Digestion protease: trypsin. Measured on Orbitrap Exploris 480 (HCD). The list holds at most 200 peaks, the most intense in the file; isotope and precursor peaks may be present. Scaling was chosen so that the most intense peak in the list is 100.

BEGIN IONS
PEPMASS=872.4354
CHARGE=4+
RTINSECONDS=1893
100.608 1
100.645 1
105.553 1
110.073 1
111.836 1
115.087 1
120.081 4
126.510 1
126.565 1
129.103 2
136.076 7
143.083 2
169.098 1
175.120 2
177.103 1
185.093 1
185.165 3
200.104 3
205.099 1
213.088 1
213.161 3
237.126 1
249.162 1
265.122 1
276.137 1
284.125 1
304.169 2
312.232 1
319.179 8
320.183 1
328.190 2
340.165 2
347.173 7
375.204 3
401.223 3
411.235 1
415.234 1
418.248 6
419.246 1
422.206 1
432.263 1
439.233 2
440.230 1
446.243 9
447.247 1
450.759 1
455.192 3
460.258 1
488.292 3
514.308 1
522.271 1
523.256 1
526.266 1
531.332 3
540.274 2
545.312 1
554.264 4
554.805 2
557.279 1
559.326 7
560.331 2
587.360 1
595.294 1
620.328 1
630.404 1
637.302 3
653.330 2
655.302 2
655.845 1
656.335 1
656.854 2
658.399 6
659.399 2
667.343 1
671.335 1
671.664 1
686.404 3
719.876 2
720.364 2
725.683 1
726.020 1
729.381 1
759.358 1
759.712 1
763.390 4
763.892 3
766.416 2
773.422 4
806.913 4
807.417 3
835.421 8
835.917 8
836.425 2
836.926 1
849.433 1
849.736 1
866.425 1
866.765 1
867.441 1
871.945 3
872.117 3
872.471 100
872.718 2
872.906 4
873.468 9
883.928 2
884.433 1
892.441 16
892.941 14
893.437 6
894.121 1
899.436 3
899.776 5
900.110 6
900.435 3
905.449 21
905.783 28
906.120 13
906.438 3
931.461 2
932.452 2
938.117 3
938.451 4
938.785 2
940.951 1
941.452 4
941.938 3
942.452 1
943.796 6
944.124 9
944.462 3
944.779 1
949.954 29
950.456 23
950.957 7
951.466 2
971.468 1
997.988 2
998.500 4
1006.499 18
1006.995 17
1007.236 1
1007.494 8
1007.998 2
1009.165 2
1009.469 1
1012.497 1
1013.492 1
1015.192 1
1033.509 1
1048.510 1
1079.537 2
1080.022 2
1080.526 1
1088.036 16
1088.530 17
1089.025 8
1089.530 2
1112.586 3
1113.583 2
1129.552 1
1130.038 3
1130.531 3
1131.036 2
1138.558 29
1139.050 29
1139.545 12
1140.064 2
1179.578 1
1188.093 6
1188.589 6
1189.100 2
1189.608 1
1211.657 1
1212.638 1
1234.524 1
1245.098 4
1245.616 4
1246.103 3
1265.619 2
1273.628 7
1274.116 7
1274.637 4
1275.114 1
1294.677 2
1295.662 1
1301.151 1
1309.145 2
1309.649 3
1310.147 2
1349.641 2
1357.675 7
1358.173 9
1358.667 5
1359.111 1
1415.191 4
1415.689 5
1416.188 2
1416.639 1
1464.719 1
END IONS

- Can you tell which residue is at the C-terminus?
  Arginine (R).

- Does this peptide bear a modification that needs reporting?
  None.

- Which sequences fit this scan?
  AAGFVLVDPAGNVTYLDNGSSQAMAHGAGLEAARR (90%)

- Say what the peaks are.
  y19++ 949.954
y22++ isotope 1139.050
y22++ 1138.558
y27+++ isotope 905.783
y19++ isotope 950.456
y27+++ 905.449
y20++ 1006.499
y20++ isotope 1006.995
y21++ isotope 1088.530
y18++ 892.441
y21++ 1088.036
y18++ isotope 892.941
y27+++ 2nd isotope 906.120
y22++ 2nd isotope 1139.545
y28+++ isotope 944.124
b5 446.243
y27++ isotope 1358.173
y17++ 835.421
a4 319.179
y21++ 2nd isotope 1089.025
y17++ isotope 835.917
y20++ 2nd isotope 1007.494
b4 347.173
y25++ 1273.628
y19++ 2nd isotope 950.957
y27++ 1357.675
Y immonium 136.076
b6 559.326
y23++ isotope 1188.589
a5 418.248
y28+++ 943.796
y18++ 2nd isotope 893.437
y23++ 1188.093
b7 658.399
y27++ 2nd isotope 1358.667
y28++ isotope 1415.689
y16++ 806.913
F immonium 120.081
y15++ 763.390
y19-NH3++ 941.452
y24++ 1245.098
y28++ 1415.191
b8 773.422
a6 531.332
b3 200.104
internal AGFV 375.204
internal VL 213.161
y16++ isotope 807.417
y26++ isotope 1309.649
y28+++ 2nd isotope 944.462
y22-NH3++ isotope 1130.531
b12 1112.586
internal VL-CO 185.165
y22-NH3++ 1130.038
y15++ isotope 763.892
internal PAGNV 439.233
y23++ 2nd isotope 1189.100
y21++ 3rd isotope 1089.530
y26++ 1309.145
internal GFV 304.169
b6 isotope 560.331
y21-NH3++ 1079.537
b14-H2O 1294.677
y26++ 2nd isotope 1310.147
y28++ 2nd isotope 1416.188
y14++ 719.876
internal PAGN 340.165
y18-NH3++ 883.928
y22-NH3++ 2nd isotope 1131.036
internal LVD 328.190
y17++ 2nd isotope 836.425
b12 isotope 1113.583
y19++ 3rd isotope 951.466
b7 isotope 659.399
b28-NH3++ 1349.641
b2 143.083
y1 175.120
y20++ 3rd isotope 1007.998
y11++ 554.805
y20-NH3++ 997.988
y20+++ isotope 671.664
internal GF-CO 177.103
internal AGF 276.137
y12++ 620.328
y22-H2O++ 1129.552
b5 isotope 447.247
y25+++ 849.433
y20+++ 671.335
b14-NH3 1295.662
a7 630.404
a4 isotope 320.183
y9++ 450.759
y18-NH3++ isotope 884.433
internal GF 205.099
b13 1211.657
y13++ 655.845
internal PA 169.098
internal TY-CO 237.126
H immonium 110.073
y29++ 1464.719
internal DPA 284.125
y19-H2O++ 940.951
y21+++ 725.683
y21+++ isotope 726.020
y23++ 3rd isotope 1189.608
y18+++ 595.294
a2 115.087
y17+++ 557.279
internal TY 265.122
internal DP-CO 185.093
y23-NH3++ 1179.578
internal VLV 312.232
y33++++ 836.926
internal DP 213.088